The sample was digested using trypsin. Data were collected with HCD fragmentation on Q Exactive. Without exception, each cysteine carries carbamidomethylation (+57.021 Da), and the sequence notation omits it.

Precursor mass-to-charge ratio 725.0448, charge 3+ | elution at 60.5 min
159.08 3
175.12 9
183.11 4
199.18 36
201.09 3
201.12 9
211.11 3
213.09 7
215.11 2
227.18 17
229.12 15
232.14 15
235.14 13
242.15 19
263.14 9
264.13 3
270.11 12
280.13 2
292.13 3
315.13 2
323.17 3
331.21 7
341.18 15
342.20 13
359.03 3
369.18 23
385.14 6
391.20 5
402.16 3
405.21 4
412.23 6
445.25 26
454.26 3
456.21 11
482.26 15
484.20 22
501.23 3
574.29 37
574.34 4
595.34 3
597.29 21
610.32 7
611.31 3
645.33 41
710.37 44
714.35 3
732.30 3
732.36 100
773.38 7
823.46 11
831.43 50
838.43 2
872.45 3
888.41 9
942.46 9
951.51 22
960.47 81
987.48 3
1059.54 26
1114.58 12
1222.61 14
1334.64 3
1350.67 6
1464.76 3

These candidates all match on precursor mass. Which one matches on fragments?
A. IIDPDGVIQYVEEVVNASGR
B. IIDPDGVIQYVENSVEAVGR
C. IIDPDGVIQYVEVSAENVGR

Pick C, IIDPDGVIQYVEVSAENVGR. Compare the matched b and y ions: 14 for A, 15 for B and 19 for C.

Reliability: almost certain, 99%
Marked peaks: 175.12 [y1], 232.14 [y2], 331.21 [y3], 445.25 [y4], 574.29 [y5], 645.33 [y6], 323.17 [y6^2], 732.36 [y7], 831.43 [y8], 960.47 [y9], 1059.54 [y10], 1222.61 [y11], 1350.67 [y12], 611.31 [y17^3], 227.18 [b2], 342.20 [b3], 710.37 [b7], 823.46 [b8], 951.51 [b9], 1114.58 [b10], 215.11 [y2-17], 714.35 [y7-18], 942.46 [y9-18], 199.18 [a2], 159.08 [internal-SA], 201.09 [internal-AE], 201.12 [internal-ID-28], 213.09 [internal-DP], 229.12 [internal-ID], 235.14 [internal-YV-28], 242.15 [internal-IQ], 263.14 [internal-YV], 264.13 [internal-QY-28], 270.11 [internal-PDG], 292.13 [internal-QY], 315.13 [internal-AEN], 369.18 [internal-PDGV], 385.14 [internal-DPDG], 391.20 [internal-QYV], 402.16 [internal-SAEN], 405.21 [internal-IQY], 482.26 [internal-PDGVI], 610.32 [internal-PDGVIQ]